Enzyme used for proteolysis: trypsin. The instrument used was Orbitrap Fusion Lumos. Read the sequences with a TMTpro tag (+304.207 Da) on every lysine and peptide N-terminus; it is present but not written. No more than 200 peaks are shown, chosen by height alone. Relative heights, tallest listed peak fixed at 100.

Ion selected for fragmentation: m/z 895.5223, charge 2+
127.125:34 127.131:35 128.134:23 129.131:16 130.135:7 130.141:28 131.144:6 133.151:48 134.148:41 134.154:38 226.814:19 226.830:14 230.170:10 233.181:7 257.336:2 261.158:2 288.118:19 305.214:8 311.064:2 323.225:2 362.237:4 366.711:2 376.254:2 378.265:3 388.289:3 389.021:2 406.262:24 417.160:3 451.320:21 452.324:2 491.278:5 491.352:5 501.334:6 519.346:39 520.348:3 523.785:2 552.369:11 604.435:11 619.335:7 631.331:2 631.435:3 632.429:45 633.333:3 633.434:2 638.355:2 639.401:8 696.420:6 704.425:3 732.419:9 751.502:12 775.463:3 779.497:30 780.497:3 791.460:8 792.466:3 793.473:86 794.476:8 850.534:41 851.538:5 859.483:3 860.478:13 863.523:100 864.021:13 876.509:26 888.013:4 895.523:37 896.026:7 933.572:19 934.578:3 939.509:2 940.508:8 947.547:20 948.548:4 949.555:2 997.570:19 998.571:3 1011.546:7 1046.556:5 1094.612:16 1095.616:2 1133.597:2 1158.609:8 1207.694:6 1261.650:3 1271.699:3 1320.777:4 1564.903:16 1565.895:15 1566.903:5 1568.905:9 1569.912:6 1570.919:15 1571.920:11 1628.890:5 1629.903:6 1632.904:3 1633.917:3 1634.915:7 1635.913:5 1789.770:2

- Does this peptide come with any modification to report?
  Yes. Present: oxidation on M6.

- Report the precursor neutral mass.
  With 1.00728 as the proton mass, (m/z − 1.00728) × 2 = 1789.030 Da.

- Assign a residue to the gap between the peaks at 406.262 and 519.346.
  Subtraction gives 113.084, which matches the residue mass of leucine or isoleucine (L/I) (113.084).

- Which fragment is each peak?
  451.320 is y1 | 552.369 is y2 | 639.401 is y3 | 696.420 is y4 | 793.473 is y5 | 940.508 is y6 | 1011.546 is y7 | 1158.609 is y8 | 1271.699 is y9 | 406.262 is b1 | 519.346 is b2 | 632.429 is b3 | 779.497 is b4 | 850.534 is b5 | 997.570 is b6 | 775.463 is y5-H2O | 876.509 is y6-CH4SO | 947.547 is y7-CH4SO | 1094.612 is y8-CH4SO | 1207.694 is y9-CH4SO | 1320.777 is y10-CH4SO | 501.334 is b2-H2O | 933.572 is b6-CH4SO | 378.265 is a1 | 491.352 is a2 | 604.435 is a3 | 751.502 is a4 | 863.523 is p-CH4SO++ | 895.523 is p++ | 261.158 is internal IF | 305.214 is intact tag | 127.125 is tag reporter | 127.131 is tag reporter | 128.134 is tag reporter | 129.131 is tag reporter | 130.135 is tag reporter | 130.141 is tag reporter | 131.144 is tag reporter | 133.151 is tag reporter | 134.148 is tag reporter | 134.154 is tag reporter | 452.324 is y1 M+1 | 520.348 is b2 M+1 | 633.434 is b3 M+1 | 780.497 is b4 M+1 | 794.476 is y5 M+1 | 851.538 is b5 M+1 | 864.021 is p-CH4SO++ M+1 | 896.026 is p++ M+1 | 934.578 is b6-CH4SO M+1 | 948.548 is y7-CH4SO M+1 | 949.555 is y7-CH4SO M+2 | 998.571 is b6 M+1 | 1095.616 is y8-CH4SO M+1

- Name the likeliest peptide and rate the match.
  TLIFAM[Oxidation]PGSTK (0.99)

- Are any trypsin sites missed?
  None were missed.

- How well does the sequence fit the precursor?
  Referenced to the computed m/z of 895.5225, the error is -0.2 ppm.